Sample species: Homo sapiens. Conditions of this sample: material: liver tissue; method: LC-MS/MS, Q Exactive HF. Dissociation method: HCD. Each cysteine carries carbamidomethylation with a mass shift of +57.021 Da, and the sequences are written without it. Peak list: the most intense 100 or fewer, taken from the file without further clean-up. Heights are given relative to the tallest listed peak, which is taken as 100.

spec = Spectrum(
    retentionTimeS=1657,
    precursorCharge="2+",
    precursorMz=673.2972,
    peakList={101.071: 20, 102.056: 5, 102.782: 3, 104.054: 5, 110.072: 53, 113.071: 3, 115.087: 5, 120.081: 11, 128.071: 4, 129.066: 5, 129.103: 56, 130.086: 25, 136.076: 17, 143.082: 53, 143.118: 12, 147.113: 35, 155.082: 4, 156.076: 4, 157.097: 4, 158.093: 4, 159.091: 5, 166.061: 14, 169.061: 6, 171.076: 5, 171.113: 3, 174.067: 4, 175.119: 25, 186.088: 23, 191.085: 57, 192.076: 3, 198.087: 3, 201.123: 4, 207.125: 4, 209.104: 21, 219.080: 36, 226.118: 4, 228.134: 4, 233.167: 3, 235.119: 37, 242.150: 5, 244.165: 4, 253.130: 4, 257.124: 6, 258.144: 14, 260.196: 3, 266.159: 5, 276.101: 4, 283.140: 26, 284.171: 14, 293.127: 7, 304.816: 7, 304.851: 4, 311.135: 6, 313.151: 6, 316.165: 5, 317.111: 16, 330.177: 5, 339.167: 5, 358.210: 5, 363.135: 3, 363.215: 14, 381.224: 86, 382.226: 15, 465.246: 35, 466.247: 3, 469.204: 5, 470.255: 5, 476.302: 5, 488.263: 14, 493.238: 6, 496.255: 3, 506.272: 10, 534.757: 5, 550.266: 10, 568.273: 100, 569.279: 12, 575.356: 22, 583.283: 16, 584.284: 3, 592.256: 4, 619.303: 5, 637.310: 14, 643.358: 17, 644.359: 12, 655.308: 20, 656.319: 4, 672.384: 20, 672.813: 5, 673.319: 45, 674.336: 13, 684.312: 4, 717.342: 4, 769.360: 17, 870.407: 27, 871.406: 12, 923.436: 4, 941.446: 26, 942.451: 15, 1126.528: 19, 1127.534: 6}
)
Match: SMGQATWSDPHK isolated at M+1 65%; alternatively SMGQ[+0.9840]ATWSDPHK 25%
The extra dalton could be deamidation or an isotope peak.
Protein match: L-xylulose reductase (DCXR, Q7Z4W1)
Protein positions: 185-196
Organism: Homo sapiens
Peak labels (top candidate): immonium Q (101.071) | immonium M (104.054) | immonium H (110.072) | y1-H2O+ (129.103) | y1-NH3+ (130.086) | y1+ (147.113) | immonium W (159.091) | a2+ (191.085) | b2+ (219.080) | int. GQA (257.124) | y2-H2O+ (266.159) | b3+ (276.101) | y2+ (284.171) | y3-H2O+ (363.215) | y3+ (381.224) | y3+ iso1 (382.226) | y4+ (496.255) | y5+ (583.283) | y5+ iso1 (584.284) | y6+ (769.360) | y7+ (870.407) | y7+ iso1 (871.406) | y8-H2O+ (923.436) | y8+ (941.446) | y8+ iso1 (942.451) | y10+ (1126.528) | y10+ iso1 (1127.534)